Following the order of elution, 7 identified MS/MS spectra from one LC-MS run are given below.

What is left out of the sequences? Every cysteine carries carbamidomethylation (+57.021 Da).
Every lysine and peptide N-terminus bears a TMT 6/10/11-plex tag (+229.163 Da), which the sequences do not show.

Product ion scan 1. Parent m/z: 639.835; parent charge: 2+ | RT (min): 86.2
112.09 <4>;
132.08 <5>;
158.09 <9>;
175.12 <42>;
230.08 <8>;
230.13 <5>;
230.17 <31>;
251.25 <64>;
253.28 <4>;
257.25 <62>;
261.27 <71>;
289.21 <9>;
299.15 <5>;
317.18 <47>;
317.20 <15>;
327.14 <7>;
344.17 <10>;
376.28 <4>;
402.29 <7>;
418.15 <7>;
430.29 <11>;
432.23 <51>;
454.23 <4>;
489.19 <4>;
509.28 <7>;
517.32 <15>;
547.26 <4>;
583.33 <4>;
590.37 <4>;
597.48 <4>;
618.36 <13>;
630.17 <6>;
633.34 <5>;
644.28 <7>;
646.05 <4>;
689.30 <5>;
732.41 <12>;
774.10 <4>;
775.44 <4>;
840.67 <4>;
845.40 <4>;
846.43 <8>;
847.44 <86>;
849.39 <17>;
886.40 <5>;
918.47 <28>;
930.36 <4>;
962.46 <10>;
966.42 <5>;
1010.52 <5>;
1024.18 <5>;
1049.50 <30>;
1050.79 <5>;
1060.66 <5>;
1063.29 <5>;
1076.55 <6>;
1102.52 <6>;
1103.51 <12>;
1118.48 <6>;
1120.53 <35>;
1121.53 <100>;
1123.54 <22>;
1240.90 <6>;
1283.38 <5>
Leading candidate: SLSTNDAWR, 0.99
Assignments: imm R-NH3 at 112.09 | y1-NH3+ at 158.09 | y1+ at 175.12 | intact tag at 230.17 | a1+ at 289.21 | b1+ at 317.20 | y2-NH3+ at 344.17 | a2+ at 402.29 | STND internal at 418.15 | b2+ at 430.29 | y3+ at 432.23 | b3+ at 517.32 | y4+ at 547.26 | a4+ at 590.37 | b4+ at 618.36 | y5-NH3+ at 644.28 | b5+ at 732.41 | b6+ at 847.44 | y7+ at 849.39 | b7+ at 918.47 | y8+ at 962.46

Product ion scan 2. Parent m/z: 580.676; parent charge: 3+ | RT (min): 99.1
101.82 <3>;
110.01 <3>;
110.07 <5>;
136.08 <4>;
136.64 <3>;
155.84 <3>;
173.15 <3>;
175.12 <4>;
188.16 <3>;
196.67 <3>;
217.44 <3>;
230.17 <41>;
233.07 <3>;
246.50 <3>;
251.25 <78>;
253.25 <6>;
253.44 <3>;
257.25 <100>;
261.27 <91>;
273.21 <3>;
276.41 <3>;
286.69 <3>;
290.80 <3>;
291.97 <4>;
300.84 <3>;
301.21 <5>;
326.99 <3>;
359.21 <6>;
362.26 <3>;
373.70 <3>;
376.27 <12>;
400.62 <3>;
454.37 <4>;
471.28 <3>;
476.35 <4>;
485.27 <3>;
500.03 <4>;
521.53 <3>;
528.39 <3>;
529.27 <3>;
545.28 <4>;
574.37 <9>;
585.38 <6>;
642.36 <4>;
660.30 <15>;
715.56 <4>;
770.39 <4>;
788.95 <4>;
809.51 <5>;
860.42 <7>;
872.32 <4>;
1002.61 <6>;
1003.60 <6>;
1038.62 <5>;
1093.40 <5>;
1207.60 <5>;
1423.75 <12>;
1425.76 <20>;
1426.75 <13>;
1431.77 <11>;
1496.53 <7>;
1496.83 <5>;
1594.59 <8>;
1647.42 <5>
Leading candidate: AEDDLSFKK, 0.90
Assignments: intact tag at 230.17 | a1+ at 273.21 | b1+ at 301.21 | y1+ at 376.27 | b3+ at 545.28 | b4+ at 660.30 | b6+ at 860.42

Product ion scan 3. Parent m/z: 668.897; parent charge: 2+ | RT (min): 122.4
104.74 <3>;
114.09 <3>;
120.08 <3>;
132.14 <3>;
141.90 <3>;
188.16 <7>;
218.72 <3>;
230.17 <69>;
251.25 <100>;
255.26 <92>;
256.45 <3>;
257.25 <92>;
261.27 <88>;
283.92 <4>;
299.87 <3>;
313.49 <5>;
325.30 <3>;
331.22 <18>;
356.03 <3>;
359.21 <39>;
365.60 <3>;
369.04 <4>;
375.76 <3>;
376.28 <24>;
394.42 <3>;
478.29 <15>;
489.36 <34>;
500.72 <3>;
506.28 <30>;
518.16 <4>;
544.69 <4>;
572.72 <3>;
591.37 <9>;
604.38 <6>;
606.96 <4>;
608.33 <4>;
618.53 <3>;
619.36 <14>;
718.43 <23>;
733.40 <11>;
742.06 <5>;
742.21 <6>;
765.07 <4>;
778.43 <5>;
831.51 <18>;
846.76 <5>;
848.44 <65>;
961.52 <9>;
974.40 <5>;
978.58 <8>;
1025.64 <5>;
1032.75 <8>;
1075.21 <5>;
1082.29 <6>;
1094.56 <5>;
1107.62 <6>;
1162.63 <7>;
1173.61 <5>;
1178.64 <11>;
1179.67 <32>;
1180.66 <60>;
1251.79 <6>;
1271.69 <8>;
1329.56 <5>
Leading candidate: EFINDIK, 0.98
Assignments: imm F at 120.08 | intact tag at 230.17 | a1+ at 331.22 | b1+ at 359.21 | y1+ at 376.28 | a2+ at 478.29 | y2+ at 489.36 | b2+ at 506.28 | a3+ at 591.37 | y3+ at 604.38 | b3+ at 619.36 | y4+ at 718.43 | b4+ at 733.40 | y5+ at 831.51 | b5+ at 848.44 | b6+ at 961.52 | y6+ at 978.58

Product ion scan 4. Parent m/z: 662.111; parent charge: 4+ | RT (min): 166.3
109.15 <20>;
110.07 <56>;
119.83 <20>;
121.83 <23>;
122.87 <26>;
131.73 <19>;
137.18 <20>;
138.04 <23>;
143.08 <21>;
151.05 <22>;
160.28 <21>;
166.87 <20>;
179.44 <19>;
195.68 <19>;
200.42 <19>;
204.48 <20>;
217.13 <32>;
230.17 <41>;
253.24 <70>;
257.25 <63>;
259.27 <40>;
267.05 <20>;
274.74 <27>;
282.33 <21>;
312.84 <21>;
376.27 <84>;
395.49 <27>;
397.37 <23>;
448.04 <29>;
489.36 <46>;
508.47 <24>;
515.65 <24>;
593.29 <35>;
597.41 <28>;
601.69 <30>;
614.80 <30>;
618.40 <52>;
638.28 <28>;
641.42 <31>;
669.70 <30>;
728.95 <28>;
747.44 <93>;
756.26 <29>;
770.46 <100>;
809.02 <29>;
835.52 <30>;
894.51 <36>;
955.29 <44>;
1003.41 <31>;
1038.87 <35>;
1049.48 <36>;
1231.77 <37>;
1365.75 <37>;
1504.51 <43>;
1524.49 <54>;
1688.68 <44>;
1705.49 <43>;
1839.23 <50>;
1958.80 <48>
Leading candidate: QIVAEHEFEAGTLPFEELK, 0.90
Assignments: imm H at 110.07 | intact tag at 230.17 | y1+ at 376.27 | y2+ at 489.36 | y3+ at 618.40 | b4+ at 641.42 | y4+ at 747.44 | b5+ at 770.46 | y5+ at 894.51

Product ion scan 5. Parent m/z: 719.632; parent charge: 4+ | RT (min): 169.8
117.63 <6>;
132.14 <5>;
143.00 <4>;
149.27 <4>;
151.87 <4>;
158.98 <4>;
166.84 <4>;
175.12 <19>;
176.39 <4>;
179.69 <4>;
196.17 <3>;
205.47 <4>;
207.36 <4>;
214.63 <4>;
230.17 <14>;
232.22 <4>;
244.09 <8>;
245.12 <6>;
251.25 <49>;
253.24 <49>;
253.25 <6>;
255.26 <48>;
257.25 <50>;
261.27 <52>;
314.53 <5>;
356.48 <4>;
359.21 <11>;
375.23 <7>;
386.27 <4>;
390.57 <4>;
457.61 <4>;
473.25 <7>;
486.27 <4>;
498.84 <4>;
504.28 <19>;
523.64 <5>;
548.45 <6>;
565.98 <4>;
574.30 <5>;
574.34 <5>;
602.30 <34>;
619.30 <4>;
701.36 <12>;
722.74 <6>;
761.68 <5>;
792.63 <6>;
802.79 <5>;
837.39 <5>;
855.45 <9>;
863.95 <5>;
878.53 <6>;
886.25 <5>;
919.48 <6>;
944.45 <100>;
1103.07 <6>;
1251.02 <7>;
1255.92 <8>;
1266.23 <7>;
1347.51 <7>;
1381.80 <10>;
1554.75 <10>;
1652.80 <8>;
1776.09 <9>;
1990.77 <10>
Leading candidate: ENEVQDLRDELLDTKDELSR, 0.90
Assignments: y1+ at 175.12 | intact tag at 230.17 | y2-NH3+ at 245.12 | b1+ at 359.21 | y3+ at 375.23 | b2+ at 473.25 | y4-H2O+ at 486.27 | y4+ at 504.28 | a3+ at 574.30 | DTK internal at 574.34 | b3+ at 602.30 | y5+ at 619.30 | b4+ at 701.36 | b6+ at 944.45

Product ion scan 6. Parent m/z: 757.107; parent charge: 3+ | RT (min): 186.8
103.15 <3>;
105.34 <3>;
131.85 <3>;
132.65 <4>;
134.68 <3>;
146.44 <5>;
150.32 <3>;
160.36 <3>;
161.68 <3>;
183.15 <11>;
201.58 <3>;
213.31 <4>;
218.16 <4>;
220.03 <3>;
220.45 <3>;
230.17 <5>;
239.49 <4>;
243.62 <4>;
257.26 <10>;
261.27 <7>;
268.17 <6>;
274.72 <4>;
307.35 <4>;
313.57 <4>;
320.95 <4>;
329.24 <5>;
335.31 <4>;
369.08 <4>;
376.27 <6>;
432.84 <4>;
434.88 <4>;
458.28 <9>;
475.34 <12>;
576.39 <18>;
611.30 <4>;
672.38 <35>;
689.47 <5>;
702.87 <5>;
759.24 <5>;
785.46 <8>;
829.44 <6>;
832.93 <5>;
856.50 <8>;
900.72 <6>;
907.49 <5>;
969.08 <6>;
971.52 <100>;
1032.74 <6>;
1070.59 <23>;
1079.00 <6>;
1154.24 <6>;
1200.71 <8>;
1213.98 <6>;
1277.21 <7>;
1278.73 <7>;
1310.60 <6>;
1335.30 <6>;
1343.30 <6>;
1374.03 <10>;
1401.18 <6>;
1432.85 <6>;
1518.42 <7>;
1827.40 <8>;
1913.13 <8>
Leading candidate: VEVDLADVPIGENLTVK, 0.99
Assignments: intact tag at 230.17 | PIG internal at 268.17 | b1+ at 329.24 | y1+ at 376.27 | b2+ at 458.28 | y2+ at 475.34 | y3+ at 576.39 | b4+ at 672.38 | y4+ at 689.47 | b5+ at 785.46 | b6+ at 856.50 | b7+ at 971.52 | b8+ at 1070.59

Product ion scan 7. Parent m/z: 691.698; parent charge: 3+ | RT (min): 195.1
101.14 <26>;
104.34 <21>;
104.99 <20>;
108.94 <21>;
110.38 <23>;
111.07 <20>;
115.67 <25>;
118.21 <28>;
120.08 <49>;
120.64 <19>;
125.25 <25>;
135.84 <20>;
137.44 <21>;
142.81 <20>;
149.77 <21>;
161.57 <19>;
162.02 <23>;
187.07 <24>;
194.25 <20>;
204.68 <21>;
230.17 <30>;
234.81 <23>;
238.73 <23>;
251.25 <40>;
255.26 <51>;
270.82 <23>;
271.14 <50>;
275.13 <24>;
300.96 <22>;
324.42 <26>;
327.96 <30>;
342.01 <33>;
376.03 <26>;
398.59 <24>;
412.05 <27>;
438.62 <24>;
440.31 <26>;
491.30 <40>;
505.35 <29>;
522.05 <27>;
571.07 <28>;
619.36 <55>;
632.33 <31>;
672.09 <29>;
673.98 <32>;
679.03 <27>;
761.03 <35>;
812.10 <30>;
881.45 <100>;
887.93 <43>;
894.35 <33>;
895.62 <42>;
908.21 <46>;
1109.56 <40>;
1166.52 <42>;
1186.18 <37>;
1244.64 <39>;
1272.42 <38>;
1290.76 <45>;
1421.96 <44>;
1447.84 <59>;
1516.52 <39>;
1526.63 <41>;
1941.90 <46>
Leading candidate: FLEFDLDTSGDIDK, 0.90
Assignments: imm F at 120.08 | intact tag at 230.17 | y2+ at 491.30 | b3+ at 619.36 | b5+ at 881.45 | b7+ at 1109.56

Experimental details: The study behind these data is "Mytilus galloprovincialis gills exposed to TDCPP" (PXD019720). The sample material stems from Mytilus galloprovincialis. Experimental condition: run type: fraction series; material: gills; mixed conditions: control, solvent control (acetone) and TDCPP 10 µg/L at 7 and 28 days; extract: high pH reversed-phase peptide fraction; fraction: fraction 4. Cleaved with trypsin. Acquisition instrument: LTQ Orbitrap Elite.